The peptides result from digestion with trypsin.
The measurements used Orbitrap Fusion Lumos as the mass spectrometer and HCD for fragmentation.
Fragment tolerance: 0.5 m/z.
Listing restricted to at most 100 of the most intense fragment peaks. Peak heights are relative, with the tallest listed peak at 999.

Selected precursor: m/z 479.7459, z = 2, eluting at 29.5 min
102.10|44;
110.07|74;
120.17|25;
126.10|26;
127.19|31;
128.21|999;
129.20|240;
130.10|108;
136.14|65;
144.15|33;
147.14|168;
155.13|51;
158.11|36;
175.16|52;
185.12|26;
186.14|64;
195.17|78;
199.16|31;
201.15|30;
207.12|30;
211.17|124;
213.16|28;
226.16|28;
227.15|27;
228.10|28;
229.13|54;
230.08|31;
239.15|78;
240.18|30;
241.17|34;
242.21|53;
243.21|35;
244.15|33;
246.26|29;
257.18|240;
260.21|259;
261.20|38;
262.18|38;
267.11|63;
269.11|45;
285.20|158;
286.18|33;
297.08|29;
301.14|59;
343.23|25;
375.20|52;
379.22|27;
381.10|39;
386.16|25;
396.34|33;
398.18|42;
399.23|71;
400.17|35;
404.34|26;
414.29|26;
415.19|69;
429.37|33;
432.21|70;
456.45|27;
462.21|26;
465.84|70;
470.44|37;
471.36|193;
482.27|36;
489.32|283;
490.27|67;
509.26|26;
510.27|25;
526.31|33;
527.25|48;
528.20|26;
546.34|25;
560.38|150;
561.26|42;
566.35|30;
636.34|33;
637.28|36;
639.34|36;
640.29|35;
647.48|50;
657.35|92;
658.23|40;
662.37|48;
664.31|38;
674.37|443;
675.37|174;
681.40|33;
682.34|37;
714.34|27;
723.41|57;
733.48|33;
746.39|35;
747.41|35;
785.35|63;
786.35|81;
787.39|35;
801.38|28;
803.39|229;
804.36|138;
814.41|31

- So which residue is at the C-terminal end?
  Lysine, written K.

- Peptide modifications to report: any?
  Yes, the following: acetylation on the N-terminus.

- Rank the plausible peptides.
  (+42.01)-LENAGGDLK (0.85); another sequence or form (0.15)

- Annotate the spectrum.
  m/z 128.21: a(1)
m/z 674.37: y(7)
m/z 489.32: y(5)
m/z 260.21: y(2)
m/z 257.18: a(2)
m/z 803.39: y(8)
m/z 675.37: y(7) iso1
m/z 147.14: y(1)
m/z 285.20: b(2)
m/z 560.38: y(6)
m/z 804.36: y(8) iso1
m/z 657.35: y(7)-NH3
m/z 786.35: y(8)-NH3
m/z 399.23: b(3)
m/z 490.27: y(5) iso1
m/z 785.35: y(8)-H2O
m/z 267.11: b(2)-H2O
m/z 242.21: y(2)-H2O
m/z 375.20: y(3)
m/z 527.25: b(5)
m/z 561.26: y(6) iso1
m/z 658.23: y(7)-NH3 iso1
m/z 787.39: y(8)-NH3 iso1
m/z 509.26: b(5)-H2O
m/z 414.29: y(4)-H2O

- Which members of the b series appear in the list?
  b2, b3 and b5.

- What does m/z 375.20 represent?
  What appears at m/z 375.20 is y(3), namely the last 3 residues (DLK), charge 1+.

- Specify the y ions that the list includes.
  y1, y2, y3, y5, y6, y7 and y8.

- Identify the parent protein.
  GMP synthase [glutamine-hydrolyzing] (GMPS, P49915, Homo sapiens), residues 10 to 18.